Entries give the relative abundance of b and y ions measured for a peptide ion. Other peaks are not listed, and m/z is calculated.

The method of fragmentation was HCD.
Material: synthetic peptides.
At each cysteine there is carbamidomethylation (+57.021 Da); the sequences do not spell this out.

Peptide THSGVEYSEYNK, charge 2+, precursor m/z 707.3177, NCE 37
147.11, 12 (y1)
239.11, 100 (b2)
261.16, 29 (y2)
326.15, 14 (b3)
383.17, 7 (b4)
424.22, 20 (y3)
482.24, 8 (b5)
553.26, 7 (y4)
611.28, 10 (b6)
640.29, 12 (y5)
656.79, 3 (y11^2+)
774.34, 5 (b7)
803.36, 7 (y6)
861.37, 3 (b8)
932.40, 5 (y7)
990.42, 5 (b9)
1031.47, 1 (y8)
1088.49, 5 (y9)
1175.52, 12 (y10)

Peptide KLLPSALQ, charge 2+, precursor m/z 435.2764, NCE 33
147.08, 100 (y1)
242.19, 6 (b2)
260.16, 18 (y2)
331.20, 2 (y3)
355.27, 24 (b3)
418.23, 2 (y4)
515.28, 15 (y5)
539.36, 3 (b5)
610.39, 49 (b6)
628.37, 2 (y6)
723.48, 18 (b7)

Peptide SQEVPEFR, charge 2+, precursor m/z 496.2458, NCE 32
175.12, 6 (y1)
216.10, 56 (b2)
274.64, 6 (y4^2+)
322.19, 28 (y2)
345.14, 37 (b3)
444.21, 3 (b4)
451.23, 2 (y3)
548.28, 100 (y4)
647.35, 31 (y5)
776.39, 71 (y6)

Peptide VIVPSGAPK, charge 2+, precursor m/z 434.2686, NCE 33
147.11, 7 (y1)
213.16, 83 (b2)
244.17, 63 (y2)
278.66, 25 (y6^2+)
312.23, 3 (b3)
315.20, 5 (y3)
328.19, 3 (y7^2+)
372.22, 9 (y4)
459.26, 14 (y5)
556.31, 100 (y6)
655.38, 52 (y7)
768.46, 5 (y8)

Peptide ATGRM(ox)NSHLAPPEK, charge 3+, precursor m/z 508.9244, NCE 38
147.11, 42 (y1)
173.09, 6 (b2)
235.63, 1 (y4^2+)
276.16, 5 (y2)
324.15, 47 (b6^2+)
367.67, 1 (b7^2+)
373.21, 29 (y3)
386.21, 2 (b4)
396.22, 4 (y7^2+)
436.20, 49 (b8^2+)
470.26, 100 (y4)
492.74, 43 (b9^2+)
496.76, 15 (y9^2+)
528.26, 84 (b10^2+)
541.30, 25 (y5)
576.78, 6 (b11^2+)
625.31, 1 (b12^2+)
647.29, 6 (b6)
654.38, 10 (y6)
676.84, 1 (y12^2+)
689.83, 2 (b13^2+)
727.36, 1 (y13^2+)
734.33, 16 (b7)
791.44, 3 (y7)
871.38, 9 (b8)
984.47, 5 (b9)
992.52, 10 (y9)
1055.51, 12 (b10)

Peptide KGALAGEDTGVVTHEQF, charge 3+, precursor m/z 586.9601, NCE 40
166.09, 100 (y1)
186.12, 10 (b2)
257.16, 21 (b3)
370.24, 39 (b4)
422.21, 49 (b9^2+)
441.28, 56 (b5)
498.30, 41 (b6)
560.25, 45 (y4)
627.35, 45 (b7)
661.29, 36 (y5)
742.37, 81 (b8)
760.36, 38 (y6)
843.42, 18 (b9)
900.44, 76 (b10)
916.45, 9 (y8)
999.51, 23 (b11)

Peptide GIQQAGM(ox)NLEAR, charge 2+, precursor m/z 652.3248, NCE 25
171.11, 20 (b2)
175.12, 9 (y1)
246.16, 23 (y2)
299.17, 38 (b3)
375.20, 24 (y3)
403.69, 2 (y7^2+)
427.23, 13 (b4)
439.21, 7 (y8^2+)
488.28, 9 (y4)
498.27, 26 (b5)
503.24, 8 (y9^2+)
555.29, 3 (b6)
567.27, 52 (y10^2+)
602.33, 19 (y5)
623.81, 2 (y11^2+)
702.32, 2 (b7)
749.36, 10 (y6)
806.38, 100 (y7)
877.42, 74 (y8)
929.45, 4 (b9)
1005.48, 59 (y9)
1058.49, 2 (b10)
1129.53, 1 (b11)
1133.54, 9 (y10)

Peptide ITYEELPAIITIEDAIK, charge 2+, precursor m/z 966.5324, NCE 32
147.11, 5 (y1)
215.14, 14 (b2)
260.20, 2 (y2)
331.23, 4 (y3)
378.20, 4 (b3)
446.26, 8 (y4)
507.24, 11 (b4)
575.30, 14 (y5)
636.29, 19 (b5)
688.39, 9 (y6)
749.37, 3 (b6)
789.44, 19 (y7)
902.52, 17 (y8)
1015.60, 9 (y9)
1086.64, 5 (y10)
1183.69, 100 (y11)
1296.78, 11 (y12)
1425.82, 5 (y13)
1554.86, 3 (y14)